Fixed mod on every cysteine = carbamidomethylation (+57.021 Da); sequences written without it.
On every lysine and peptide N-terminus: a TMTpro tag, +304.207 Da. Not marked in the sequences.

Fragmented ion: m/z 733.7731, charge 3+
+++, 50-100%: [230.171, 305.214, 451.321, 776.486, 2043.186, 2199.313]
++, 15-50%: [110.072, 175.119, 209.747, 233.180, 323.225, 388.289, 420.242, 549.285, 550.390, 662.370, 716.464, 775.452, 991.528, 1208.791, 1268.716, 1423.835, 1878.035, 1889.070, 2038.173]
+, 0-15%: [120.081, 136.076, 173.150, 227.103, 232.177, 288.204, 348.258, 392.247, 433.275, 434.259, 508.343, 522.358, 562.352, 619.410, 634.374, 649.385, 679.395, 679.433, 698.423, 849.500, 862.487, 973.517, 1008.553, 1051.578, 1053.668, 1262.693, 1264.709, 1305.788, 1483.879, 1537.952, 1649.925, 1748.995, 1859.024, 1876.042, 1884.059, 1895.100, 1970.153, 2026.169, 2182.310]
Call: DELLSEKPEVK, probability 99%
Modified residues: only the fixed ones; Formula: C80[13C]21H170N16[15N]6O30; Monoisotopic mass: 2198.2980 Da; Precursor error: -0.2 ppm; Protein's organism: Homo sapiens; Neutral mass: 2198.297 Da
Peak assignments: y1 at 451.321 | y2 at 550.390 | y3 at 679.433 | y4 at 776.486 | y5 at 1208.791 | y8 at 1537.952 | b1 at 420.242 | b2 at 549.285 | b3 at 662.370 | b4 at 775.452 | b5 at 862.487 | b6 at 991.528 | b7 at 1423.835 | b9 at 1649.925 | b10 at 1748.995 | b6-H2O at 973.517 | a1 at 392.247 | a3 at 634.374 | p at 2199.313 | internal SEK at 649.385 | cleaved tag at 305.214

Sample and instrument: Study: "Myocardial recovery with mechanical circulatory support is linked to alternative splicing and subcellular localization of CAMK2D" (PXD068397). This sample is of Homo sapiens origin. Proteins were subjected to digestion with trypsin. Instrument: Q Exactive HF-X. Processing: isotope clusters collapsed and converted to charge 1; other peaks left as measured.